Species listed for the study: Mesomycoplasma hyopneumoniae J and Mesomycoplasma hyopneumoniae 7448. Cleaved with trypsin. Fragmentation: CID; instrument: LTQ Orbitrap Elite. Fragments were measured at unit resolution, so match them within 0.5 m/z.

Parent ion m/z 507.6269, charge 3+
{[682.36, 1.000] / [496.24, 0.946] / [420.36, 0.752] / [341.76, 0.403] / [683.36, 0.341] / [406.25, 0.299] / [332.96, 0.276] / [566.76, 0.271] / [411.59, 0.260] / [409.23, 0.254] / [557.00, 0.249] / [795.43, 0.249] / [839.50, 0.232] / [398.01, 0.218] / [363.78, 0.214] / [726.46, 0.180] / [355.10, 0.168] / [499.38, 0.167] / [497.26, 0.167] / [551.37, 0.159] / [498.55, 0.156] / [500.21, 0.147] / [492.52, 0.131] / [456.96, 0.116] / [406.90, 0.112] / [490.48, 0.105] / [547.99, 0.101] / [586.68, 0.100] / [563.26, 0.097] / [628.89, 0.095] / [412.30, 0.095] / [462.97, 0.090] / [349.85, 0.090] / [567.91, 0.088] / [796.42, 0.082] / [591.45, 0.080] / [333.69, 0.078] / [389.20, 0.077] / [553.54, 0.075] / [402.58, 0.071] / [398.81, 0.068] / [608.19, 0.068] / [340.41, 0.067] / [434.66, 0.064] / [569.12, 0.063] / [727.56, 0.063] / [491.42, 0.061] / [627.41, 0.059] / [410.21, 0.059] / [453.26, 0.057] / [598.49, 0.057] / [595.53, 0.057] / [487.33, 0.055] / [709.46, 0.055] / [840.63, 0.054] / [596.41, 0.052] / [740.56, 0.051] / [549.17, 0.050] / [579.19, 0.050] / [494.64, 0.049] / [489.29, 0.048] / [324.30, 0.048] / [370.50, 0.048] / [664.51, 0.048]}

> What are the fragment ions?
y5^2 (341.76) | b6^2 (363.78) | y3 (409.23) | y3 M+1 (410.21) | b7^2 (420.36) | y4 (496.24) | y4 M+1 (497.26) | b9-18^2 (547.99) | b9^2 (557.00) | b5 (627.41) | y5 (682.36) | y5 M+1 (683.36) | b6-17 (709.46) | b6 (726.46) | b6 M+1 (727.56) | y6 (795.43) | y6 M+1 (796.42) | b7 (839.50) | b7 M+1 (840.63)

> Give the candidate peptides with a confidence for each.
KKIQEVIWSFSR (prob. 99%)

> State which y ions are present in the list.
y3, y4, y5 and y6.

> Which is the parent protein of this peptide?
Putative p76 membrane protein (MHJ_0494, Q4A9J1, Mesomycoplasma hyopneumoniae), residues 458 to 469.

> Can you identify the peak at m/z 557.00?
m/z 557.00 is b9^2: the first 9 residues (KKIQEVIWS), charge 2+.

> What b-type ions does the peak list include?
b5, b6, b7 and b9.